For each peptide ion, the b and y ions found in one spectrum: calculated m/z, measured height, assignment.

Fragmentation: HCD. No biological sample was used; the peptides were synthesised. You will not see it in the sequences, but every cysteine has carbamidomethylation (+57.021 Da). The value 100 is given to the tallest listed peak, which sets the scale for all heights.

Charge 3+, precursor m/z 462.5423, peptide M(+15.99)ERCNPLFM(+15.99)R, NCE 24
175.119/3.0 (y1)
235.115/4.0 (y3^2)
297.112/2.0 (b4^2)
322.154/4.0 (y2)
340.183/44.0 (y5^2)
354.134/36.0 (b5^2)
402.660/19.0 (b6^2)
459.202/3.0 (b7^2)
469.223/100.0 (y3)
555.271/5.0 (y8^2)
582.307/22.0 (y4)
593.217/2.0 (b4)
619.792/5.0 (y9^2)
679.360/31.0 (y5)
707.260/64.0 (b5)

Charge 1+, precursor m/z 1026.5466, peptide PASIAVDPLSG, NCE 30
169.097/18.0 (b2)
256.129/59.0 (b3)
369.213/36.0 (b4)
373.208/41.0 (y4)
440.250/100.0 (b5)
488.235/12.0 (y5)
539.319/40.0 (b6)
654.346/95.0 (b7)
864.483/8.0 (b9)

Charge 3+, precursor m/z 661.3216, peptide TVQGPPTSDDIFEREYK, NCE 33
147.113/9.0 (y1)
201.123/33.0 (b2)
310.176/18.0 (y2)
329.182/6.0 (b3)
386.203/4.0 (b4)
436.219/4.0 (y6^2)
492.761/5.0 (y7^2)
550.275/7.0 (y8^2)
595.320/8.0 (y4)
607.788/1.0 (y9^2)
651.304/10.0 (y10^2)
701.828/14.0 (y11^2)
724.362/9.0 (y5)
750.354/47.0 (y12^2)
798.881/100.0 (y13^2)
827.391/56.0 (y14^2)
871.431/20.0 (y6)
883.416/47.0 (b9)
891.421/9.0 (y15^2)
984.515/15.0 (y7)
1099.542/14.0 (y8)
1214.569/8.0 (y9)
1301.601/14.0 (y10)
1402.649/8.0 (y11)
1499.701/19.0 (y12)